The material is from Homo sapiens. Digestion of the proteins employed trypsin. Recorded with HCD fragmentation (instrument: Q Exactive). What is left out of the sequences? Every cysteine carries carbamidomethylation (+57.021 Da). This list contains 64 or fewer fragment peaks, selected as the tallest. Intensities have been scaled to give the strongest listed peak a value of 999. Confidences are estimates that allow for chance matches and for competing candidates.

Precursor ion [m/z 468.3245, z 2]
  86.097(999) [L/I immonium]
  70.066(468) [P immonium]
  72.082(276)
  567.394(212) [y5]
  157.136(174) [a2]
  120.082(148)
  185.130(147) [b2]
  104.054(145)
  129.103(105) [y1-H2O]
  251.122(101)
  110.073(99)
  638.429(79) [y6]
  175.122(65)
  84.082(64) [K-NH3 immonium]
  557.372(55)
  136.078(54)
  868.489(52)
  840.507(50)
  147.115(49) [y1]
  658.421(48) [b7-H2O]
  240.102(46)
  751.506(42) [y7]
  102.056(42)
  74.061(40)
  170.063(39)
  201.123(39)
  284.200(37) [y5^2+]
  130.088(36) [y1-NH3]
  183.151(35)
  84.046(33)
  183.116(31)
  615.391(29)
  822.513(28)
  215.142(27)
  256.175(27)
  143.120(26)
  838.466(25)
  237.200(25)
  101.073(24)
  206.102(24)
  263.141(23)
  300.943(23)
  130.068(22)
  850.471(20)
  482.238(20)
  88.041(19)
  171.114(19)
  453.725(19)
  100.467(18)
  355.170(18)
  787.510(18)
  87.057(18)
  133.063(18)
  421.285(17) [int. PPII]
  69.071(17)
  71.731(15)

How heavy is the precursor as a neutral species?
With 1.00728 as the proton mass, (m/z − 1.00728) × 2 = 934.634 Da.

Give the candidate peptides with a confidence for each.
#1 LAIAPPIIK 0.95

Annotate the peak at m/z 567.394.
m/z 567.394 is labelled y5, which refers to the last 5 residues (PPIIK), charge 1+.

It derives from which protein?
DNA damage-binding protein 1 (DDB1, Q16531), residues 246 to 254.